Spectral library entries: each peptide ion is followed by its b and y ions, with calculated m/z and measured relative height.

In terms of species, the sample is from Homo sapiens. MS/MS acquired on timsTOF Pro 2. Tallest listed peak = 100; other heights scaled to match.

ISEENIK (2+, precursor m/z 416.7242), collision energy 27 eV
260.197	52	y2+
374.240	37	y3+
503.282	44	y4+
573.251	93	b5+
632.325	54	y5+
719.357	100	y6+

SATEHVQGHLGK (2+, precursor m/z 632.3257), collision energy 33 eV
511.299	83	y5+
639.357	98	y6+
738.426	100	y7+
753.353	73	b7+
875.485	30	y8+
947.433	42	b9+
1004.527	59	y9+

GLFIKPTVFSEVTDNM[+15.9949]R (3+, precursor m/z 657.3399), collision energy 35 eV
318.181	15	b3+
326.640	16	y5++
431.265	17	b4+
436.197	22	y3+
484.211	28	y8++
502.302	17	b9++
545.818	21	b10++
551.224	46	y4+
557.745	18	y9++
559.360	22	b5+
652.272	100	y5+
706.330	16	y12++
710.398	23	b13++
751.340	61	y6+
757.461	33	b7+
770.377	27	y13++
826.919	17	y14++
856.529	29	b8+
880.383	20	y7+
900.453	17	y15++
967.415	59	y8+
1003.598	21	b9+
1090.630	12	b10+
1114.483	9	y9+
1219.672	11	b11+
1314.599	8	y11+
1318.741	11	b12+
1411.652	10	y12+

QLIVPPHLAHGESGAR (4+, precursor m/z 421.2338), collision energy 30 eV
390.210	74	y4+
519.252	69	y5+
576.274	100	y6+
713.333	67	y7+
784.370	76	y8+
897.454	61	y9+

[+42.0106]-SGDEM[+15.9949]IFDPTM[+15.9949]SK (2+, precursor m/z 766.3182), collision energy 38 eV
302.098	50	b3+
431.141	100	b4+
578.176	64	b5+
579.281	57	y5+
691.260	41	b6+
694.308	45	y6+
841.376	66	y7+
954.460	47	y8+
1101.495	51	y9+

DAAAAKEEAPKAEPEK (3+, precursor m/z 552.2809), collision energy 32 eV
399.721	82	y7++
499.761	40	y9++
573.288	37	y5+
628.330	48	y11++
663.849	43	y12++
699.367	61	y13++
701.383	28	y6+
734.886	100	y14++
798.436	15	y7+
857.400	39	b9+
869.473	27	y8+
998.515	28	y9+
1127.558	19	y10+

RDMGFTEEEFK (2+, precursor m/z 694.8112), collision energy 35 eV
607.266	41	b5+
708.313	93	b6+
837.356	100	b7+
966.399	59	b8+
1095.441	31	b9+
1242.510	99	b10+

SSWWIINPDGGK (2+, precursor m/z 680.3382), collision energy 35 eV
361.151	72	b3+
376.183	51	y4+
473.235	60	y5+
547.230	65	b4+
587.278	61	y6+
660.314	28	b5+
700.362	100	y7+
813.446	98	y8+
999.526	49	y9+
1185.605	24	y10+

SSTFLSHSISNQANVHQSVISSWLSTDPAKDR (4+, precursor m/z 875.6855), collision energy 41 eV
293.669	93	y5++
445.222	59	y8++
480.743	88	b9++
501.764	53	y9++
536.271	63	b5+
586.331	43	y5+
594.804	71	y10++
623.304	71	b6+
638.320	60	y11++
645.310	98	b12++
680.828	45	b13++
681.836	50	y12++
701.358	37	y6+
737.850	41	b14++
760.362	62	b7+
787.384	48	b15++
802.405	62	y7+
847.394	10	b8+
889.437	100	y8+
895.458	77	y16++
960.479	51	b9+
963.459	10	b18++
963.987	35	y17++
1002.521	26	y9+
1013.521	59	y18++
1047.510	30	b10+
1069.535	44	b20++
1070.543	29	y19++
1113.051	29	b21++
1156.567	54	b22++
1161.553	66	b11+
1188.601	46	y10+
1362.665	61	y12+
1474.692	12	b14+

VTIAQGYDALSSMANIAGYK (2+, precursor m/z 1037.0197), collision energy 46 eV
367.198	51	y3+
385.245	59	b4+
438.235	72	y4+
513.303	84	b5+
551.319	100	y5+
570.325	78	b6+
665.362	44	y6+
733.388	44	b7+
736.399	77	y7+
848.415	66	b8+
867.439	69	y8+
919.452	31	b9+
954.471	76	y9+
1032.536	62	b10+
1041.503	20	y10+
1119.568	34	b11+
1154.587	34	y11+
1225.625	35	y12+
1340.651	35	y13+
1408.678	60	b14+
1503.715	48	y14+
1522.721	22	b15+
1560.736	30	y15+
1688.795	58	y16+